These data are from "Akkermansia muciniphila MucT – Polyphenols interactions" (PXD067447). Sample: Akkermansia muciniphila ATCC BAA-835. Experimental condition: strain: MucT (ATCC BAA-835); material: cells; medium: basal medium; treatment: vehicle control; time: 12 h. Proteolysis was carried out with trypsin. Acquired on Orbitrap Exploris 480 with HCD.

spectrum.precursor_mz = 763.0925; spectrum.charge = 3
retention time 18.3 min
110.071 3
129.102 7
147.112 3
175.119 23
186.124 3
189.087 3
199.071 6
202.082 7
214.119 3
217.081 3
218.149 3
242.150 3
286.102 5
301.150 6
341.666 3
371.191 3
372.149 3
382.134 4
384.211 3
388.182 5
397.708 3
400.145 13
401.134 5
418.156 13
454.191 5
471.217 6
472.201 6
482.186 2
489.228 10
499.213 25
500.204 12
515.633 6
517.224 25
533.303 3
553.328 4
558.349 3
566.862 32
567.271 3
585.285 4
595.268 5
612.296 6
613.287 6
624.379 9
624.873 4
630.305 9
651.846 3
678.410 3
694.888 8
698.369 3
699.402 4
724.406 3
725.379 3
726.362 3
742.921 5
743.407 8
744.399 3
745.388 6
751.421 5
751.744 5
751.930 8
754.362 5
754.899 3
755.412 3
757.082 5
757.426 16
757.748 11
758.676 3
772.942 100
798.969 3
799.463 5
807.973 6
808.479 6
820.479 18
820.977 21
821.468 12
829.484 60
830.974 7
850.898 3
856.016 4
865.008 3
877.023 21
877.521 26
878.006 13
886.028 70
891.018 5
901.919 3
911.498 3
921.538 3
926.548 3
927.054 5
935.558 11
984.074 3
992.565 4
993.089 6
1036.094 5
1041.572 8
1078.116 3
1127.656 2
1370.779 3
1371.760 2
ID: ESSNVILPAEDGKLRPHLRR (confidence 0.99)
Chemical formula: C98H167N33O30
Calculated mass: 2286.2557 Da
Backbone bonds with an ion: 10 of 19
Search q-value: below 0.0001
Source protein: L-glutamate gamma-semialdehyde dehydrogenase (Amuc_2066, B2UPA5)
Protein positions: 132-151
Organism: Akkermansia muciniphila
Observed mass: 2286.256 Da
Order not fixed by the main ion series: E1-S2, S3-N4, A9-E10, G12-R15, P16-R19
Peak assignments: 110.071 H immonium; 175.119 y1; 186.124 internal-GK; 189.087 a2; 199.071 b2-H2O; 202.082 internal-SN; 214.119 internal-NV; 217.081 b2; 286.102 b3-H2O; 301.150 internal-SNV; 388.182 internal-SSNV; 400.145 b4-H2O; 401.134 b4-NH3; 418.156 b4; 489.228 a5; 499.213 b5-H2O; 500.204 b5-NH3; 517.224 b5; 558.349 y9-NH3++; 566.862 y9++; 612.296 b6-H2O; 613.287 b6-NH3; 624.379 y10++; 630.305 b6; 678.410 y5; 724.406 y12++; 725.379 b7-H2O; 726.362 b7-NH3; 757.082 precursor-H2O+++; 757.426 precursor-NH3+++; 772.942 y13++; 820.479 y14-H2O++; 820.977 y14-NH3++; 829.484 y14++; 877.023 y15-H2O++; 877.521 y15-NH3++; 886.028 y15++; 926.548 y16-H2O++; 927.054 y16-NH3++; 935.558 y16++; 984.074 y17-NH3++; 1036.094 y18++